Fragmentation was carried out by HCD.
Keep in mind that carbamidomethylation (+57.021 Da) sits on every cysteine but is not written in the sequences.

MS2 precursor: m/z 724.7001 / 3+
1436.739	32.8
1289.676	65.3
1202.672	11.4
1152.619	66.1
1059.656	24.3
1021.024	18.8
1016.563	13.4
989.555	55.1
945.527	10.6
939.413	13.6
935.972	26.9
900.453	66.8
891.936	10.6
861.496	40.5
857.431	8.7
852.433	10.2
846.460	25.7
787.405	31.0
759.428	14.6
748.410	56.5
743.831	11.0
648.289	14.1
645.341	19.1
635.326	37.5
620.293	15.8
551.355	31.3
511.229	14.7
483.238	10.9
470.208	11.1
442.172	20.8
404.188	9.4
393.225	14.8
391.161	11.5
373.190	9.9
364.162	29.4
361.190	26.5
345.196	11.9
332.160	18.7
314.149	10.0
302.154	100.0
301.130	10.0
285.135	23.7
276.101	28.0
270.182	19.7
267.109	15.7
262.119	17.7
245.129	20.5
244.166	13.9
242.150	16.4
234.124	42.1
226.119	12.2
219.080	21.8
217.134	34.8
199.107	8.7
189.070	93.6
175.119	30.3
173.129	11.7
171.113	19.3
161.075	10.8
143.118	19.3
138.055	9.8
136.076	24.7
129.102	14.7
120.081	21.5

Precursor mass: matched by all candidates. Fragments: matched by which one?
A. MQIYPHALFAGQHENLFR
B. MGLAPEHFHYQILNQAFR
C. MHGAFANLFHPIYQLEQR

B, which is MGLAPEHFHYQILNQAFR.

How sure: almost certain
Fragment assignments: 175.119: y1, 393.225: y3, 635.326: y5, 748.410: y6, 861.496: y7, 989.555: y8, 1152.619: y9, 1289.676: y10, 645.341: y10++, 1436.739: y11, 787.405: y12++, 900.453: y14++, 935.972: y15++, 1021.024: y17++, 189.070: b2, 302.154: b3, 373.190: b4, 891.936: y14-NH3++, 161.075: a2, 345.196: a4, 143.118: int GL-CO, 171.113: int GL, 242.150: int QI, 267.109: int EH, 285.135: int HF, 301.130: int HY, 364.162: int PEH, 511.229: int PEHF, 648.289: int PEHFH, 120.081: imm F, 136.076: imm Y